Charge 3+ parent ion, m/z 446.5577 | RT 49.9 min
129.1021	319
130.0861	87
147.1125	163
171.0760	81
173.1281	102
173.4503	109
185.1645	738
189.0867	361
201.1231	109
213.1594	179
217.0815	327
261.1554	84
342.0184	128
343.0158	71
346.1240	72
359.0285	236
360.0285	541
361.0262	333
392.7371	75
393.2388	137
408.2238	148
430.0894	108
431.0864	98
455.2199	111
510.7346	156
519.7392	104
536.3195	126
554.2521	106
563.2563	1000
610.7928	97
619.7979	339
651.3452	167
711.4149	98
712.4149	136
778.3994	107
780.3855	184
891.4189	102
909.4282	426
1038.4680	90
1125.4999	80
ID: VLSEEEDKFNK (0.99)
PTMs: none
Chemical formula: C58H92N14O22
Theoretical neutral mass: 1336.6511 Da
Error: +0.2 ppm
Explained intensity: 72%
Bonds covered: 10 of 10
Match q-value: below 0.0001
Measured neutral mass: 1336.651 Da
Interpreted peaks: 129.10 (y1-18), 130.09 (y1-17), 147.11 (y1), 173.13 (int(LS-28)), 185.16 (a2), 189.09 (int(SE-28)), 201.12 (int(LS)), 213.16 (b2), 217.08 (int(SE)), 261.16 (y2), 346.12 (int(SEE)), 408.22 (y3), 455.22 (y7^2+), 510.73 (y8-18^2+), 519.74 (y8^2+), 536.32 (y4), 554.25 (y9-18^2+), 563.26 (y9^2+), 610.79 (y10-18^2+), 619.80 (y10^2+), 651.35 (y5), 780.39 (y6), 891.42 (y7-18), 909.43 (y7), 1038.47 (y8), 1125.50 (y9)

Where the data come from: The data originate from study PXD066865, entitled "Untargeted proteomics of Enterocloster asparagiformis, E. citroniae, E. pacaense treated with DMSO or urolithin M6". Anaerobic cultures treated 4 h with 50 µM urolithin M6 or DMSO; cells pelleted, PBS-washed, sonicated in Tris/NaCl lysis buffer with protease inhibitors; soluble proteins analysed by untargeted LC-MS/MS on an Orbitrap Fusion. Sample conditions: material: cell lysate; treatment: vehicle (DMSO); time: 4 h. The protein sample was treated with trypsin for digestion. MS/MS acquired on Orbitrap Fusion.